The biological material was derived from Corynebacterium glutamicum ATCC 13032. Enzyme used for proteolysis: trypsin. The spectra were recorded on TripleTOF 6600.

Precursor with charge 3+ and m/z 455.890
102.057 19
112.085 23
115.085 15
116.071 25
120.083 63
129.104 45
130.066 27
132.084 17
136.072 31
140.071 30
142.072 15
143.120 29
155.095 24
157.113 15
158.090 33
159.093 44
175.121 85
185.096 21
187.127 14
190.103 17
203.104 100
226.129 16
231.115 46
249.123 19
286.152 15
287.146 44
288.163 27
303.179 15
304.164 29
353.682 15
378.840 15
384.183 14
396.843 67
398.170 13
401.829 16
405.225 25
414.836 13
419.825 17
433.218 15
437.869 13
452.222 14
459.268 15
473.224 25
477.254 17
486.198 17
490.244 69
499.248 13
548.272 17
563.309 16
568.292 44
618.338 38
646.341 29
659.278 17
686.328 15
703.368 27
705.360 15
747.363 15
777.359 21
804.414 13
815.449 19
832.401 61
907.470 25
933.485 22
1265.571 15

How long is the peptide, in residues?
10 residues.

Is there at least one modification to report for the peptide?
No, none to report.

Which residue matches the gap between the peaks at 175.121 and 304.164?
With a residue mass of 129.043, glutamate (E) matches the gap of 129.043.

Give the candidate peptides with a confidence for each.
  TEFRENVWER (prob. 99%)

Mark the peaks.
203.10 (a2+), 175.12 (y1+), 490.24 (y3+), 120.08 (Imm-F), 832.40 (y6+), 159.09 (Imm-W), 568.29 (y8++), 304.16 (y2+), 777.36 (b6+), 102.06 (Imm-E), 286.15 (y2-H2O+), 686.33 (y5-NH3+)

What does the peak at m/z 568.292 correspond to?
The annotation at m/z 568.292 is y8++, which stands for the last 8 residues (FRENVWER), charge 2+.